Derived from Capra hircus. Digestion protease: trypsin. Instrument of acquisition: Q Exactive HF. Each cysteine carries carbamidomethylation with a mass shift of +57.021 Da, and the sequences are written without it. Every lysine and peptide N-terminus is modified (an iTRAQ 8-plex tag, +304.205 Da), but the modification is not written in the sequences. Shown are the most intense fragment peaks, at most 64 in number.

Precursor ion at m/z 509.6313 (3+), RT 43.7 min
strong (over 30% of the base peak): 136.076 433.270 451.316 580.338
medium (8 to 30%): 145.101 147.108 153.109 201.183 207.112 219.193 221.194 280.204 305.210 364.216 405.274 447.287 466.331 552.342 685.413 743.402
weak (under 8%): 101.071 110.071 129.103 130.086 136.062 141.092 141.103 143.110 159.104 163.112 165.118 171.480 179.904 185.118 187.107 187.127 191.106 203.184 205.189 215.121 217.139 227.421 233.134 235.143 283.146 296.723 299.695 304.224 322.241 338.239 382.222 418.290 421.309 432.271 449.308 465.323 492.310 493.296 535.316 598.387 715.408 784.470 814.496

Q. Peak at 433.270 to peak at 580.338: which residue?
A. Gap 147.068: phenylalanine (F), residue mass 147.068.

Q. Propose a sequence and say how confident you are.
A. QFYVSFK [0.95]

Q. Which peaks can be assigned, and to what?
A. 451.32 y1 | 598.39 y2 | 299.70 y2²⁺ | 685.41 y3 | 433.27 b1 | 580.34 b2 | 743.40 b3 | 405.27 a1 | 552.34 a2 | 715.41 a3 | 187.11 int. VS | 101.07 Q immonium | 136.08 Y immonium | 305.21 intact tag

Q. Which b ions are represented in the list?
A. b1, b2 and b3.

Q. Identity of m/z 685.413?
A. The identity of the m/z 685.413 peak is y3: the last 3 residues (SFK), charge 1+.